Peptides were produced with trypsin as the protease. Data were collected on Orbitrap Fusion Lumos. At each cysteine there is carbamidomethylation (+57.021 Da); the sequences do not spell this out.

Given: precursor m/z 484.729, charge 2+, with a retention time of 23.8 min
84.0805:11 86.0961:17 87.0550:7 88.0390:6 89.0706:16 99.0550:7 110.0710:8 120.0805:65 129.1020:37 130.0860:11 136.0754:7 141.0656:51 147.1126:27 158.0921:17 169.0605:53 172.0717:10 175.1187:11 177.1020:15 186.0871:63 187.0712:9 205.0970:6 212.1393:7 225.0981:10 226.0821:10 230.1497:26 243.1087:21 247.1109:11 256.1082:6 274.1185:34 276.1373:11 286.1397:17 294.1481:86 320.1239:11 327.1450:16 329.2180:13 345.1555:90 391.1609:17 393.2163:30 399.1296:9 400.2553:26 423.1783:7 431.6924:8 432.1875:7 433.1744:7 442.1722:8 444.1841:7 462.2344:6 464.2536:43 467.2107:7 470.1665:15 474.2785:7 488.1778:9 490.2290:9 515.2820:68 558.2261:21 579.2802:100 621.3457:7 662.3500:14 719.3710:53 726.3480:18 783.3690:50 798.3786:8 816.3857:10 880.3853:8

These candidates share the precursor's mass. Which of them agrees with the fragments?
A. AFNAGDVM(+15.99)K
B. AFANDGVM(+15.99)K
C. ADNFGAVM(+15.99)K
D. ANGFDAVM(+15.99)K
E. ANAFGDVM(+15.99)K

Answer: D (ANGFDAVM(+15.99)K).

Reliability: 99%
Assigned peaks: 147.1126: y1, 294.1481: y2, 393.2163: y3, 464.2536: y4, 579.2802: y5, 726.3480: y6, 783.3690: y7, 186.0871: b2, 243.1087: b3, 129.1020: y1-18, 130.0860: y1-17, 230.1497: y2-64, 276.1373: y2-18, 329.2180: y3-64, 400.2553: y4-64, 515.2820: y5-64, 662.3500: y6-64, 719.3710: y7-64, 880.3853: y8-17, 169.0605: b2-17, 225.0981: b3-18, 226.0821: b3-17, 488.1778: b5-17, 558.2261: b6-18, 158.0921: a2, 172.0717: int(NG), 177.1020: int(GF-28), 187.0712: int(DA), 205.0970: int(GF), 247.1109: int(VM(+15.99)), 286.1397: int(DAV), 320.1239: int(GFD), 391.1609: int(GFDA), 433.1744: int(DAVM(+15.99)), 84.0805: immonium K-17, 87.0550: immonium N, 88.0390: immonium D, 120.0805: immonium F